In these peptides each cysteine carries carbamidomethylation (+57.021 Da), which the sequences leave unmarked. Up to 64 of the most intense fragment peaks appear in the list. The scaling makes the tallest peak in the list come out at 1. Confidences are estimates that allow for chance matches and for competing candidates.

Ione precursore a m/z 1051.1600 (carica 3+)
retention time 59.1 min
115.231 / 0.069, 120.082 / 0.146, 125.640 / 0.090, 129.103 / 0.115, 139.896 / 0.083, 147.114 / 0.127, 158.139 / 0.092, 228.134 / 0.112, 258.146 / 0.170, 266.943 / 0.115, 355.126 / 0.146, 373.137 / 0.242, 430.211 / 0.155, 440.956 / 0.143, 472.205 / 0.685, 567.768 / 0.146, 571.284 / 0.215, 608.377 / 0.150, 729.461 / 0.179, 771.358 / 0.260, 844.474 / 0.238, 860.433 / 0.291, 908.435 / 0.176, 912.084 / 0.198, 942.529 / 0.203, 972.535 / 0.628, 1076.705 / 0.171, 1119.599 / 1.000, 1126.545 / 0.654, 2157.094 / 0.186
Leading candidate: EDQVVAEEPGFQ(+0.98)DEEESLFQDIDLLQK
Probability: 80%
Also possible: EDQVVAEEPGFQDEEESLFQDIDLLQK at M+1 5%
Taxon: Homo sapiens
Neutral mass: 3150.458 Da
Labelled peaks (top candidate): 120.082 (F immonium), 129.103 (y1-H2O), 147.114 (y1), 228.134 (internal QV), 258.146 (y2-NH3), 355.126 (b3-H2O), 373.137 (b3), 472.205 (b4), 571.284 (b5), 729.461 (y6), 771.358 (b7), 844.474 (y7), 972.535 (y8), 1119.599 (y9), 1126.545 (y19 2+)

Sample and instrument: Sample origin: Homo sapiens. Proteins were digested with trypsin. Fragmentation = HCD.